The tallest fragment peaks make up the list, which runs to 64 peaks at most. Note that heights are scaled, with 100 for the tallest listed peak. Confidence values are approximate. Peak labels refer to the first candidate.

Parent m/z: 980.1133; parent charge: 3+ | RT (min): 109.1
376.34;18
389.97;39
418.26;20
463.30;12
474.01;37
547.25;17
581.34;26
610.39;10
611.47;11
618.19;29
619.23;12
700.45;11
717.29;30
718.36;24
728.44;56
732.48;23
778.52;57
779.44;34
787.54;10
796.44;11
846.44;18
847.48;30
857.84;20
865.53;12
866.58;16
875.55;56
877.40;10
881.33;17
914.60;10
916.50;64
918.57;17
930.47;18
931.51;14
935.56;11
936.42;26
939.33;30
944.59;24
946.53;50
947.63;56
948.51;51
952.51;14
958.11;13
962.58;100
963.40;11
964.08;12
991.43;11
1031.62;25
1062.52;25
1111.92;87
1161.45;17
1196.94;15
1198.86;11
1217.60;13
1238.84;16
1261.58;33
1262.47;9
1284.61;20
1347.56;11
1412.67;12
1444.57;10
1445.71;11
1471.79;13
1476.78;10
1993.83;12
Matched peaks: y1 376.34; y5²⁺ or a3 389.97; b3 418.26; y2 463.30; y7²⁺ 474.01; b4 547.25; y3 610.39; b5 618.19; b5 13C 619.23; b6 717.29; y5 778.52; y5 13C 779.44; y13-H2O²⁺ 787.54; y13²⁺ 796.44; b7 877.40; b8-H2O 916.50; b18²⁺ or y16²⁺ 939.33; y7 946.53; b9 991.43; y19²⁺ 1031.62; b10 1062.52; y20²⁺ 1111.92; y21²⁺ 1161.45; y22²⁺ 1196.94; b24²⁺ 1238.84; y23²⁺ 1261.58; b13 1347.56; y12-NH3 1445.71; b14 1476.78
Rank 1: [+42.0106]-M[+15.9949]EVEAVC[+57.0215]GGAGEVEAQDSDPAPAFSK[+229.1629]
Probability: 99%
Chemical formula: C120[13C]4H193N30[15N]O47S2
Explained intensity: 49%
Bonds covered: 14 of 25
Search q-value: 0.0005
Neutral mass: 2937.318 Da
Residues whose order the peaks leave open: M1-V3, G11-V13, A15-D19, P20-A21, P22-A23

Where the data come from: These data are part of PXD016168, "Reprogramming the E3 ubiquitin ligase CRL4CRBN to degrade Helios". The sample was sourced from Homo sapiens. Sample conditions: run type: fraction series; strain: Jurkat; material: cells; health: T-cell acute lymphoblastic leukemia cell line; time: 4 hours; tmt channels: vehicle (DMSO) x3, ALV1 1 µM, ALV2 1 µM; fraction: 23. The proteins underwent trypsin digestion. Instrument: Orbitrap Fusion Lumos (fragmentation by CID). The fragment scans are low resolution (about ±0.5 m/z).